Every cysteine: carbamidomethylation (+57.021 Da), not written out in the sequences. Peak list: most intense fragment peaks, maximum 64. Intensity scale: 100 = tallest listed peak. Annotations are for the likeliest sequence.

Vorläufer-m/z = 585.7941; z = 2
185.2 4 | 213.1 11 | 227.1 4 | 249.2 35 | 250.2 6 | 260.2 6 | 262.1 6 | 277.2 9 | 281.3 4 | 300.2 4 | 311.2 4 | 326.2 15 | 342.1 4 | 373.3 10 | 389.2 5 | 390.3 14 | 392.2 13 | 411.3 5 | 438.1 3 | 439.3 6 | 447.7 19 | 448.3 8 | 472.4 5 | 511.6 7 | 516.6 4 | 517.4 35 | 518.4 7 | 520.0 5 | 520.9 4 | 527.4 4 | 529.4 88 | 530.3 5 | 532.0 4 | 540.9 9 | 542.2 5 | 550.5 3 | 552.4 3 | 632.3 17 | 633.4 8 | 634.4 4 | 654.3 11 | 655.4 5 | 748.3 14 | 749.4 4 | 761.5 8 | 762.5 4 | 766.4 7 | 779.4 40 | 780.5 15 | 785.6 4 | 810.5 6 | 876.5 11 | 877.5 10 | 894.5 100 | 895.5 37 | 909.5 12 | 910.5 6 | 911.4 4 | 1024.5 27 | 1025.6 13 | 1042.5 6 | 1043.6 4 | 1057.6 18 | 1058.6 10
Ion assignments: 262.1 is y2, 517.4 is y4, 632.3 is y5, 779.4 is y6, 390.3 is y6++, 894.5 is y7, 447.7 is y7++, 1057.6 is y8, 529.4 is y8++, 277.2 is b2, 392.2 is b3, 654.3 is b5, 810.5 is b6, 909.5 is b7, 1024.5 is b8, 761.5 is y6-H2O, 876.5 is y7-H2O, 249.2 is a2, 518.4 is y4 M+1, 633.4 is y5 M+1, 655.4 is b5 M+1, 780.5 is y6 M+1, 895.5 is y7 M+1, 910.5 is b7 M+1, 1025.6 is b8 M+1, 1058.6 is y8 M+1
Interpretation: IYDFDRVDK 0.99
PTMs: none; Chemical formula: C53H79N13O17; Bonds covered: 8 of 8; From protein: Mannnose-6 phosphate isomerase (pmi, Q600G3); Residues: 191-199; Order taken from the database: none

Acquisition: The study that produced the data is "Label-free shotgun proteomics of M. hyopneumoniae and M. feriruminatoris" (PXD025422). Organisms in this study: Mesomycoplasma hyopneumoniae 232 and Mycoplasma feriruminatoris. Conditions of this sample: strain: 232; material: cells; medium: Hayflick medium without glucose with 0.5% sodium pyruvate; time: 48 h growth. Proteins were cut into peptides with trypsin. Instrument: LTQ Orbitrap Velos (fragmentation by CID). MS2 resolution: low (0.5 m/z tolerance).